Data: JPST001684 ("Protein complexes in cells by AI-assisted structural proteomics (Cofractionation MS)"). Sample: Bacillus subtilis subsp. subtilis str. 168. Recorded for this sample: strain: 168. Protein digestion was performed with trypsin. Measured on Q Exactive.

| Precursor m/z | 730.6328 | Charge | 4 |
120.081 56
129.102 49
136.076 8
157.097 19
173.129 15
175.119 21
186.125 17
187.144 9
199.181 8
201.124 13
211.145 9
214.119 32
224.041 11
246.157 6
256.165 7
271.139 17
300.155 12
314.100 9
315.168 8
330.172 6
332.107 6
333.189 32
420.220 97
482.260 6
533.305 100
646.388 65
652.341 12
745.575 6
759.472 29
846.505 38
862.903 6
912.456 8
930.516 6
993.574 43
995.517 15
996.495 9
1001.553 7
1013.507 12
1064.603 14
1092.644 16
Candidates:
1. GVVGTHTPYTLDDTVADLAFSLILSSAR - 0.99
Modifications: none | Formula: C130H207N33O43 | Precursor error: -0.2 ppm | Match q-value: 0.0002 | From protein: Probable 2-ketogluconate reductase (yvcT, O32264) | Residues: 92-119 | Protein's organism: Bacillus subtilis | Residues whose order the peaks leave open: G1-V2, G4-T7, P8-Y9, L11-L18
Explained peaks:
- y5, 533.305
- y4, 420.220
- y6, 646.388
- imm(F), 120.081
- a2, 129.102
- y9, 993.574
- y8, 846.505
- y3, 333.189
- y7, 759.472
- y1, 175.119
- b2, 157.097
- TV-CO internal, 173.129
- y10, 1064.603
- TV internal, 201.124
- b7, 652.341
- ADL internal, 300.155
- b10, 1013.507
- DDT-H2O internal, 314.100
- b9, 912.456
- imm(Y), 136.076
- b3, 256.165
- DDT internal, 332.107
- b17-H2O++, 862.903
- y2, 246.157